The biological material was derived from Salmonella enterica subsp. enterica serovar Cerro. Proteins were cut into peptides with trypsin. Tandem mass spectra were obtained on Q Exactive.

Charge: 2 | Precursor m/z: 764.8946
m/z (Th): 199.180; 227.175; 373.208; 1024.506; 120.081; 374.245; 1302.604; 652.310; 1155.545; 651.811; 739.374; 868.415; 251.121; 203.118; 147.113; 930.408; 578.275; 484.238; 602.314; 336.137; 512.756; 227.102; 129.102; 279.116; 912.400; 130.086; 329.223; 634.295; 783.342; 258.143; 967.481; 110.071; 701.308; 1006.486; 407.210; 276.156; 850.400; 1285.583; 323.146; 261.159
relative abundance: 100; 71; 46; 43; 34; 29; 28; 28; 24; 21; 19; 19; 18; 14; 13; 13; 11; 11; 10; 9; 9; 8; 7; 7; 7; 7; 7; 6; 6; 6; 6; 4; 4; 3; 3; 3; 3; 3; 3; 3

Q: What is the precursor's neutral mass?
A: 1527.775 Da, which is the difference m/z − 1.00728 multiplied by 2.

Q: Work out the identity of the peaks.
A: y1 at 147.113, y2 at 276.156, y3 at 373.208, y5 at 602.314, y6 at 739.374, y7 at 868.415, y8 at 967.481, y9 at 1024.506, y9(2+) at 512.756, y10 at 1155.545, y10(2+) at 578.275, y11 at 1302.604, y11(2+) at 651.811, b2 at 227.175, b3 at 374.245, y1-18 at 129.102, y1-17 at 130.086, y2-18 at 258.143, y7-18 at 850.400, y9-18 at 1006.486, y11-17 at 1285.583, a2 at 199.180, int(PE) at 227.102, int(FM-28) at 251.121, int(IF) at 261.159, int(FM) at 279.116, int(FMG) at 336.137, imm. H at 110.071, imm. F at 120.081, y11(2+) 13C at 652.310

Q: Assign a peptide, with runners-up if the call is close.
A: LIFMGVEHTQPEK [high]

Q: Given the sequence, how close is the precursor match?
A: Computed m/z 764.8951, giving -0.6 ppm error.

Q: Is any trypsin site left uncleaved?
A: No missed sites.

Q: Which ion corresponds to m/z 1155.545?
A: m/z 1155.545 is identified as y10, representing the last 10 residues (MGVEHTQPEK), charge 1+.